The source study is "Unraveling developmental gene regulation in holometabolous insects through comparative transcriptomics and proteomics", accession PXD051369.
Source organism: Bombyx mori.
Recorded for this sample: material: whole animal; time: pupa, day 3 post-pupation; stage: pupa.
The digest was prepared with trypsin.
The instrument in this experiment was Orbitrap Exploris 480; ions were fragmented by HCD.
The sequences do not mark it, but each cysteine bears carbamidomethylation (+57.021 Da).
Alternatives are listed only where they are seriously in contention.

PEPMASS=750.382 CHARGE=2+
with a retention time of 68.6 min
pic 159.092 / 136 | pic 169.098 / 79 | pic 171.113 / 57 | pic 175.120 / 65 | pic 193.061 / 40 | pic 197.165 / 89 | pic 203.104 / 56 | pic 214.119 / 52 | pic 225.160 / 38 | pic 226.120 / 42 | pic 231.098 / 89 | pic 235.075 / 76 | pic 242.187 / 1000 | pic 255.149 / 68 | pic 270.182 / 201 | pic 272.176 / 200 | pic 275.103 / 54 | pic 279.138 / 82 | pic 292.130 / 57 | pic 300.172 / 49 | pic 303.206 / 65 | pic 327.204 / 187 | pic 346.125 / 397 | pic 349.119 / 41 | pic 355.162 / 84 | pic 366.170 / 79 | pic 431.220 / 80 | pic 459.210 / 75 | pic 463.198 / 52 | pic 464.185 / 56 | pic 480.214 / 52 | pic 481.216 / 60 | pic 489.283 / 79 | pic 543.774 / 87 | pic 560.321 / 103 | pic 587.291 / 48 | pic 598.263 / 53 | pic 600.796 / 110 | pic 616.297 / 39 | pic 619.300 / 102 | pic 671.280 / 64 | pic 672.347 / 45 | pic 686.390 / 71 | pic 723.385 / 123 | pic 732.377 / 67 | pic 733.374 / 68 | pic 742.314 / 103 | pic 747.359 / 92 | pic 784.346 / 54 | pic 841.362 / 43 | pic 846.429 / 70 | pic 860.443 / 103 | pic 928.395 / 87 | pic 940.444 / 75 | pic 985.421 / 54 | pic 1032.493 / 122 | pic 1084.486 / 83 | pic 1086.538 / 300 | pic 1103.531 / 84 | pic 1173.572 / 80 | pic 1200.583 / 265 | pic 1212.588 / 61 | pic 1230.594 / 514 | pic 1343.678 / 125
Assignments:
175.12: y1
619.30: y5
747.36: y6
846.43: y7
1032.49: y9
1103.53: y10
1200.58: y11
600.80: y11^2
300.17: b2
272.18: a2
159.09: imm(W)
Assignment: WIPAGEVQGCNIR (90%)
Monoisotopic mass: 1498.7351 Da
Explained intensity: 18%
Bond coverage: 7 of 12
Stretches of unproven order: W1-I2, G5-E6, G9-I12